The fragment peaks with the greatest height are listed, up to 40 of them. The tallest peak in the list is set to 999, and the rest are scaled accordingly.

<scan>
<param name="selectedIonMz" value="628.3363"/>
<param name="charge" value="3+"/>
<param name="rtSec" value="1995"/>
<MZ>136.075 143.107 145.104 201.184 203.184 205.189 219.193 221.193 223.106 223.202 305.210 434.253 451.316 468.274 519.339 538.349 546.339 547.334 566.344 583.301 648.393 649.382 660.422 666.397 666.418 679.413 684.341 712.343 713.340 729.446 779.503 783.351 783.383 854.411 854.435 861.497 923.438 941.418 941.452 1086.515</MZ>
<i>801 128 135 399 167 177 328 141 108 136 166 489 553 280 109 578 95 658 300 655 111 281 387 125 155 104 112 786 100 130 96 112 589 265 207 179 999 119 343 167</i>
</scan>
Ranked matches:
1. [+304.2054]-YDEAASYIQSK[+304.2054]: near certain, 99%
Modifications: an iTRAQ 8-plex tag on the N-terminus and an iTRAQ 8-plex tag on K11; Formula: C70[13C]14H131N19[15N]2O27; Share of listed intensity explained: 60%; Neutral mass: 1881.987 Da; Order not fixed by the main ion series: none
Peak annotations: 451.316 is y1 +K[+304.2054] | 538.349 is y2 +S | 666.418 is y3 +Q | 779.503 is y4 +I | 468.274 is b1 +[+304.2054]-Y | 583.301 is b2 +D | 712.343 is b3 +E | 783.383 is b4 +A | 854.411 is b5 +A | 941.452 is b6 +S | 648.393 is y3-H2O | 649.382 is y3-NH3 | 923.438 is b6-H2O | 1086.515 is b7-H2O | 684.341 is a3 | 136.075 is Imm-Y | 305.210 is whole tag | 713.340 is b3 isotope

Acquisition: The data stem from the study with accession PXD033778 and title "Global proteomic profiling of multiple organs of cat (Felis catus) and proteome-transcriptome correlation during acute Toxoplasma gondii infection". Species: Felis catus. Sample details: time: 7 days post-infection. The protease here was trypsin. The mass spectrometer used for acquisition was TripleTOF 5600.